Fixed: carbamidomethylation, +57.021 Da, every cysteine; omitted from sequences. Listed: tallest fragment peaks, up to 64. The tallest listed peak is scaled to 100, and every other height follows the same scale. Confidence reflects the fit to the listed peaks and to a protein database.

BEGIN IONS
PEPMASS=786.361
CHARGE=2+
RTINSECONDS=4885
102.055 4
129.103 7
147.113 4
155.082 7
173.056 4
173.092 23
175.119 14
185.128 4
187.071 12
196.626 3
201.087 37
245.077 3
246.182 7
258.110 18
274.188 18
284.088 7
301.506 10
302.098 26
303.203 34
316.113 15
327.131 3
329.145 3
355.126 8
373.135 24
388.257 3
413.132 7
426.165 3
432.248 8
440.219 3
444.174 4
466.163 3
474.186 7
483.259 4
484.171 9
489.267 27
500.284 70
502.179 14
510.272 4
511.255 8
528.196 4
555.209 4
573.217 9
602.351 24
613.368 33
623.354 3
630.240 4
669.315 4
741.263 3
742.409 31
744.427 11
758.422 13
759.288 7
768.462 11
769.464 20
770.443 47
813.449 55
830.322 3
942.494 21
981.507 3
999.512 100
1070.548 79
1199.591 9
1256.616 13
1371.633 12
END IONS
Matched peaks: 175.119 y1 +R, 274.188 y2 +V, 500.284 y4 +PE, 613.368 y5 +L, 742.409 y6 +E, 813.449 y7 +A, 942.494 y8 +E, 999.512 y9 +G, 1070.548 y10 +A, 1199.591 y11 +E, 1256.616 y12 +G, 1371.633 y13 +D, 201.087 b2 +AE, 316.113 b3 +D, 373.135 b4 +G, 502.179 b5 +E, 573.217 b6 +A, 630.240 b7 +G, 759.288 b8 +E, 830.322 b9 +A, 483.259 y4-NH3, 981.507 y9-H2O, 355.126 b4-H2O, 484.171 b5-H2O, 555.209 b6-H2O, 741.263 b8-H2O, 173.092 a2, 474.186 a5, 173.056 internal DG, 187.071 internal GE, 245.077 internal ED, 258.110 internal GEA, 284.088 internal EDG-H2O, 302.098 internal EDG, 329.145 internal AGEA, 102.055 Imm-E
Leading candidate: AEDGEAGEAELPEVR
Certainty: secure, 99%
Chemical formula: C64H102N18O28
Monoisotopic mass: 1570.7111 Da
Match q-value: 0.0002
Precursor neutral mass: 1570.707 Da
Stretches of unproven order: A1-E2, P12-E13

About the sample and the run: The sample: organism: Gallus gallus; fraction: high-pH fraction 7. Proteins were cut into peptides with trypsin. Run on Q Exactive, fragmented with HCD.